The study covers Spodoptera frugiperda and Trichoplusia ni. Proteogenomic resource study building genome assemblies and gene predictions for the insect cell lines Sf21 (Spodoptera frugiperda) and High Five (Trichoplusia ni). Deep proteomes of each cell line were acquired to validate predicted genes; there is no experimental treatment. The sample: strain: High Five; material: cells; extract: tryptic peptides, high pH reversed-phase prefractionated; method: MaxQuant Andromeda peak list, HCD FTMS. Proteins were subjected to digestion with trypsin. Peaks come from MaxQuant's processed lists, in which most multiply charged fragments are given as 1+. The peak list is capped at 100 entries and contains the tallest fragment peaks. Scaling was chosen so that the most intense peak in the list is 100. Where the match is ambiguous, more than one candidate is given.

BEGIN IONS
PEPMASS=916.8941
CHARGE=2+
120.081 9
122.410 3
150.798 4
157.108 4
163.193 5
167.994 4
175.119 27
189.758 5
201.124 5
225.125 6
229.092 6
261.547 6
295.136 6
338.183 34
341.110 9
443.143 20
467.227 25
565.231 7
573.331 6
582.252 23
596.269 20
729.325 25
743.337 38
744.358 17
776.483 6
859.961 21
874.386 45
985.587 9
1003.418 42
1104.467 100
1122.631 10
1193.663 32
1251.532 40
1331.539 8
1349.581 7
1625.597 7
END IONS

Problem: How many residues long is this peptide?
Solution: Residue count: 14.

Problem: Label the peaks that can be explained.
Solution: {"immonium F": 120.081, "y1-H2O": 157.108, "y1": 175.119, "b2": 225.125, "internal NN": 229.092, "y2": 338.183, "y3": 467.227, "b5-NH3": 565.231, "b5": 582.252, "y4": 596.269, "b6": 729.325, "y5": 743.337, "y6": 874.386, "y7": 1003.418, "y8": 1104.467, "y9": 1251.532}

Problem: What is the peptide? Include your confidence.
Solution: {"(pyro)-QLENNFTEMFEEYR": "99%"}

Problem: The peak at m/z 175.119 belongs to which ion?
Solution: The peak at m/z 175.119 belongs to y1, i.e. the last residue (R), charge 1+.

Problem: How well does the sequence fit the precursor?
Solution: The theoretical m/z is 916.8934, which gives an error of +0.7 ppm.

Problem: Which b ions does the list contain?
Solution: b2, b5 and b6.